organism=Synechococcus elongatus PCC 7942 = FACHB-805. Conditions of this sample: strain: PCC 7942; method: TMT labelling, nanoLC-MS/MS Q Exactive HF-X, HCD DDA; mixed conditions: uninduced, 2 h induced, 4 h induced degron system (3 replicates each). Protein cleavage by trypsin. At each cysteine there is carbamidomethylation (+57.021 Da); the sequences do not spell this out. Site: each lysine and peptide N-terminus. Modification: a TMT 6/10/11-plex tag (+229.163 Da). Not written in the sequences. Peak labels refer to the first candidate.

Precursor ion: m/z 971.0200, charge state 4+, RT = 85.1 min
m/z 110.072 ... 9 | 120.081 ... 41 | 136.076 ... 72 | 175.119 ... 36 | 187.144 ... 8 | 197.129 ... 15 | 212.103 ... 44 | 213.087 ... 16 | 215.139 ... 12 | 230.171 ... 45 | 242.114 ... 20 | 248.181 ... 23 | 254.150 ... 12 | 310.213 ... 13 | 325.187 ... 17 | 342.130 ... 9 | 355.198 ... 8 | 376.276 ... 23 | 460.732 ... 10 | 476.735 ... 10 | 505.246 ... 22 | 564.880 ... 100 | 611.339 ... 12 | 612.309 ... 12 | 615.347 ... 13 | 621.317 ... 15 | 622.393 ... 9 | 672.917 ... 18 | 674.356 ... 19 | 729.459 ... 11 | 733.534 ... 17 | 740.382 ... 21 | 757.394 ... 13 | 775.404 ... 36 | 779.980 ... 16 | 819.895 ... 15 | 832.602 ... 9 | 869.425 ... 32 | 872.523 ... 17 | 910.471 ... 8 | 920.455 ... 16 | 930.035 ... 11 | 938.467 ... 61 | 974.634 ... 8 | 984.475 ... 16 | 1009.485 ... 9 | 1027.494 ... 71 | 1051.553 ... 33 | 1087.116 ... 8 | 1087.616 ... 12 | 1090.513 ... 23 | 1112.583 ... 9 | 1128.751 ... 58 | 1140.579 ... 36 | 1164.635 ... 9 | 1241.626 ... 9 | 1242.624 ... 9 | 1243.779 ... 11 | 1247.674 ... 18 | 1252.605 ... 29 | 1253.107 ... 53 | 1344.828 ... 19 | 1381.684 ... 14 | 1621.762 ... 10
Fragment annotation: 376.276 y1 | 733.534 y2 | 832.602 y3 | 1128.751 y6 | 564.880 y6(2+) | 1243.779 y7 | 622.393 y7(2+) | 1344.828 y8 | 672.917 y8(2+) | 729.459 y9(2+) | 779.980 y10(2+) | 872.523 y12(2+) | 611.339 b3 | 740.382 b4 | 869.425 b5 | 1027.494 b7 | 1140.579 b8 | 1241.626 b9 | 1009.485 b7-H2O | 1381.684 b11-H2O | 1112.583 a8 | 187.144 internal-IT-CO | 197.129 internal-IT-H2O | 213.087 internal-DP | 215.139 internal-IT | 120.081 Imm-F | 136.076 Imm-Y | 230.171 whole tag | 1242.624 b9 M+1
Sequences that fit:
1. FSFEETGITASFYGGSLNGQTITDPAQVKK (0.99)
Elemental formula: C167[13C]12H277N38[15N]3O54; Calculated monoisotopic mass: 3880.0503 Da; Intensity explained: 52%; Protein: Photosystem II CP47 reaction center protein (psbB, P31094); Protein's organism: Synechococcus elongatus